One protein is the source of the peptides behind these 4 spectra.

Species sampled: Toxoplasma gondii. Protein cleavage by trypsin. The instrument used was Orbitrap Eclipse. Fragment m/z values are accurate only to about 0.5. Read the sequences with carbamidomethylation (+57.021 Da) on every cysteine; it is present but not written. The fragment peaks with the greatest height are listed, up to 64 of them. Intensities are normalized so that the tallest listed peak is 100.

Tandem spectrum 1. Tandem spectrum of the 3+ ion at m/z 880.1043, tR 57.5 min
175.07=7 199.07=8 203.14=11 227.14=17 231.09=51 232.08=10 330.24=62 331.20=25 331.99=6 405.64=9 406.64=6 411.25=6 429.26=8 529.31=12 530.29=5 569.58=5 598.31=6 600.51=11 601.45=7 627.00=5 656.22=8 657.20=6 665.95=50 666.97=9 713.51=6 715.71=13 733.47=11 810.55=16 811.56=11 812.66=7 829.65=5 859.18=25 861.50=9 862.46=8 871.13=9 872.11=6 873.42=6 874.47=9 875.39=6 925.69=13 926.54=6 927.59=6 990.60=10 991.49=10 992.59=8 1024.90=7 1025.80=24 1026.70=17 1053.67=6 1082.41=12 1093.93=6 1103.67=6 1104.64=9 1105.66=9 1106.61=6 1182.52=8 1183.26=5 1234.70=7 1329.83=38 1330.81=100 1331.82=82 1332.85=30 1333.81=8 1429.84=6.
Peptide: RPLDVCAIQM[Oxidation]EGPETDPLAPERK (confidence 99%)
Explained peaks:
175.07=7[n/a] 199.07=8[n/a] 203.14=11[n/a] 227.14=17[n/a] 231.09=51[n/a] 232.08=10[n/a] 330.24=62[n/a] 331.20=25[n/a] 331.99=6[n/a] 405.64=9[n/a] 406.64=6[n/a] 411.25=6[n/a] 429.26=8[n/a] 529.31=12[y4] 530.29=5[y4 isotope] 569.58=5[n/a] 598.31=6[n/a] 600.51=11[y5] 601.45=7[n/a] 627.00=5[y11^2] 656.22=8[n/a] 657.20=6[n/a] 665.95=50[n/a] 666.97=9[n/a] 713.51=6[n/a] 715.71=13[n/a] 733.47=11[b13-H2O^2] 810.55=16[y7] 811.56=11[n/a] 812.66=7[n/a] 829.65=5[n/a] 859.18=25[n/a] 861.50=9[n/a] 862.46=8[n/a] 871.13=9[n/a] 872.11=6[n/a] 873.42=6[n/a] 874.47=9[parent-H2O^3] 875.39=6[n/a] 925.69=13[y8 or b8] 926.54=6[n/a] 927.59=6[n/a] 990.60=10[n/a] 991.49=10[n/a] 992.59=8[n/a] 1024.90=7[n/a] 1025.80=24[n/a] 1026.70=17[n/a] 1053.67=6[b9] 1082.41=12[n/a] 1093.93=6[n/a] 1103.67=6[n/a] 1104.64=9[n/a] 1105.66=9[n/a] 1106.61=6[n/a] 1182.52=8[n/a] 1183.26=5[n/a] 1234.70=7[y11-H2O] 1329.83=38[b11] 1330.81=100[n/a] 1331.82=82[n/a] 1332.85=30[n/a] 1333.81=8[n/a] 1429.84=6[n/a].

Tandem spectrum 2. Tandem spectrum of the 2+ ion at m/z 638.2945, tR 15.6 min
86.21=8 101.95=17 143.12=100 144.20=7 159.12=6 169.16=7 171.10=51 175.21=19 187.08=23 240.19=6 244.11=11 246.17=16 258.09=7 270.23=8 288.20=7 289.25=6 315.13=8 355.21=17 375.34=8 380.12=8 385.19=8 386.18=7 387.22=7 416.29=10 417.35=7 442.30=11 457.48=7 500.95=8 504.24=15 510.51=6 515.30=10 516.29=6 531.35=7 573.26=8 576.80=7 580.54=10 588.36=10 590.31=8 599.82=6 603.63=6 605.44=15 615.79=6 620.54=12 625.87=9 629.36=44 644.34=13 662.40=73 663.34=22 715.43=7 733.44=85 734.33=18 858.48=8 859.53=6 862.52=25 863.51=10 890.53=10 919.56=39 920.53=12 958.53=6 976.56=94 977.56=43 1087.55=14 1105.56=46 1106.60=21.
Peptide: GIEGGEAGTEEAR (confidence 99%)
Explained peaks:
86.21=8[imm. L/I] 101.95=17[n/a] 143.12=100[a2] 144.20=7[n/a] 159.12=6[n/a] 169.16=7[n/a] 171.10=51[b2] 175.21=19[y1] 187.08=23[n/a] 240.19=6[n/a] 244.11=11[n/a] 246.17=16[y2] 258.09=7[n/a] 270.23=8[n/a] 288.20=7[n/a] 289.25=6[n/a] 315.13=8[n/a] 355.21=17[n/a] 375.34=8[y3] 380.12=8[n/a] 385.19=8[n/a] 386.18=7[n/a] 387.22=7[n/a] 416.29=10[n/a] 417.35=7[n/a] 442.30=11[n/a] 457.48=7[n/a] 500.95=8[n/a] 504.24=15[y4] 510.51=6[n/a] 515.30=10[a6] 516.29=6[n/a] 531.35=7[n/a] 573.26=8[n/a] 576.80=7[n/a] 580.54=10[n/a] 588.36=10[y5-NH3] 590.31=8[n/a] 599.82=6[n/a] 603.63=6[n/a] 605.44=15[y5] 615.79=6[n/a] 620.54=12[n/a] 625.87=9[n/a] 629.36=44[parent-H2O^2] 644.34=13[y6-H2O] 662.40=73[y6] 663.34=22[y6 isotope] 715.43=7[y7-H2O] 733.44=85[y7] 734.33=18[y7 isotope] 858.48=8[n/a] 859.53=6[n/a] 862.52=25[y8] 863.51=10[y8 isotope] 890.53=10[n/a] 919.56=39[y9] 920.53=12[y9 isotope] 958.53=6[y10-H2O] 976.56=94[y10] 977.56=43[y10 isotope] 1087.55=14[y11-H2O] 1105.56=46[y11] 1106.60=21[y11 isotope].

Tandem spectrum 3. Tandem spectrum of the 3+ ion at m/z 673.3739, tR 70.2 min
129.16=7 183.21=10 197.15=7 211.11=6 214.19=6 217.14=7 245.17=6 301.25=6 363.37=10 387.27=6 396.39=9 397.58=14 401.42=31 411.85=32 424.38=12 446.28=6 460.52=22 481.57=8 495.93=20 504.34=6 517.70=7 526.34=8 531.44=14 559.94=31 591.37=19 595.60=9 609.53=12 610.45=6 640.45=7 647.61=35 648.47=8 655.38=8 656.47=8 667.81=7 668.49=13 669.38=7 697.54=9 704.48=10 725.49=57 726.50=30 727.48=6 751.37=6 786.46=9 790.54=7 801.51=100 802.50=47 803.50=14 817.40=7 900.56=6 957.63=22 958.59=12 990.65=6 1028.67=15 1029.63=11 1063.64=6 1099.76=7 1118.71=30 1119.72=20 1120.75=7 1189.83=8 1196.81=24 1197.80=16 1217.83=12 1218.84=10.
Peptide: GRPIPFGPPAAGVPLSVEEK (confidence 99%)
Explained peaks:
129.16=7[y1-H2O] 183.21=10[n/a] 197.15=7[b2-NH3] 211.11=6[n/a] 214.19=6[b2] 217.14=7[n/a] 245.17=6[n/a] 301.25=6[n/a] 363.37=10[b7^2] 387.27=6[y3-H2O] 396.39=9[a4] 397.58=14[n/a] 401.42=31[y7^2] 411.85=32[b8^2] 424.38=12[b4] 446.28=6[n/a] 460.52=22[b9^2] 481.57=8[n/a] 495.93=20[b10^2] 504.34=6[y4] 517.70=7[n/a] 526.34=8[n/a] 531.44=14[b11^2] 559.94=31[b12^2] 591.37=19[y5] 595.60=9[n/a] 609.53=12[b13^2] 610.45=6[n/a] 640.45=7[a6] 647.61=35[y13^2] 648.47=8[n/a] 655.38=8[n/a] 656.47=8[n/a] 667.81=7[n/a] 668.49=13[b6] 669.38=7[b6 isotope] 697.54=9[a7] 704.48=10[y6] 725.49=57[b7] 726.50=30[b7 isotope] 727.48=6[n/a] 751.37=6[n/a] 786.46=9[n/a] 790.54=7[n/a] 801.51=100[y7] 802.50=47[y7 isotope] 803.50=14[n/a] 817.40=7[n/a] 900.56=6[y8] 957.63=22[y9] 958.59=12[y9 isotope] 990.65=6[b10] 1028.67=15[y10] 1029.63=11[y10 isotope] 1063.64=6[n/a] 1099.76=7[y11] 1118.71=30[b12] 1119.72=20[b12 isotope] 1120.75=7[n/a] 1189.83=8[n/a] 1196.81=24[y12] 1197.80=16[y12 isotope] 1217.83=12[b13] 1218.84=10[b13 isotope].

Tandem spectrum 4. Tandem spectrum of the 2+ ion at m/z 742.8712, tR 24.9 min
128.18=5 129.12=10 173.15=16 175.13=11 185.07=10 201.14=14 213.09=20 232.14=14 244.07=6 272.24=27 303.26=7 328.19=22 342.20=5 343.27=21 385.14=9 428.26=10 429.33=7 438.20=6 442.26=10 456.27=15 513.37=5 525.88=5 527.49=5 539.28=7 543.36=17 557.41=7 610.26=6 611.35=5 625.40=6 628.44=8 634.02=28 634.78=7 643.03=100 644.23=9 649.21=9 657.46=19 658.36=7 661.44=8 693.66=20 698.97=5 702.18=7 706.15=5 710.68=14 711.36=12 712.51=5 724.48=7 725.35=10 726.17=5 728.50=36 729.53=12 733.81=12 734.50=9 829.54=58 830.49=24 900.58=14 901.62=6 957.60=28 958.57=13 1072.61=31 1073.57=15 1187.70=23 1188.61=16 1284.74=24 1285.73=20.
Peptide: VTPDDGATANTVAPR (confidence 99%)
Explained peaks:
128.18=5[n/a] 129.12=10[n/a] 173.15=16[a2] 175.13=11[y1] 185.07=10[n/a] 201.14=14[b2] 213.09=20[n/a] 232.14=14[n/a] 244.07=6[n/a] 272.24=27[y2] 303.26=7[n/a] 328.19=22[n/a] 342.20=5[n/a] 343.27=21[y3] 385.14=9[n/a] 428.26=10[n/a] 429.33=7[n/a] 438.20=6[n/a] 442.26=10[y4] 456.27=15[n/a] 513.37=5[n/a] 525.88=5[n/a] 527.49=5[n/a] 539.28=7[n/a] 543.36=17[y5] 557.41=7[a6] 610.26=6[n/a] 611.35=5[n/a] 625.40=6[n/a] 628.44=8[a7] 634.02=28[y13-H2O^2] 634.78=7[n/a] 643.03=100[y13^2] 644.23=9[n/a] 649.21=9[n/a] 657.46=19[y6] 658.36=7[y6 isotope] 661.44=8[n/a] 693.66=20[y14^2] 698.97=5[n/a] 702.18=7[n/a] 706.15=5[n/a] 710.68=14[n/a] 711.36=12[y7-NH3] 712.51=5[y7-NH3 isotope] 724.48=7[n/a] 725.35=10[n/a] 726.17=5[n/a] 728.50=36[y7] 729.53=12[y7 isotope] 733.81=12[parent-H2O^2] 734.50=9[n/a] 829.54=58[y8] 830.49=24[y8 isotope] 900.58=14[y9] 901.62=6[y9 isotope] 957.60=28[y10] 958.57=13[y10 isotope] 1072.61=31[y11] 1073.57=15[y11 isotope] 1187.70=23[y12] 1188.61=16[y12 isotope] 1284.74=24[y13] 1285.73=20[y13 isotope].

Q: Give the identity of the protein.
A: Serine/threonine-protein phosphatase (TGME49_269460, S8G9D7).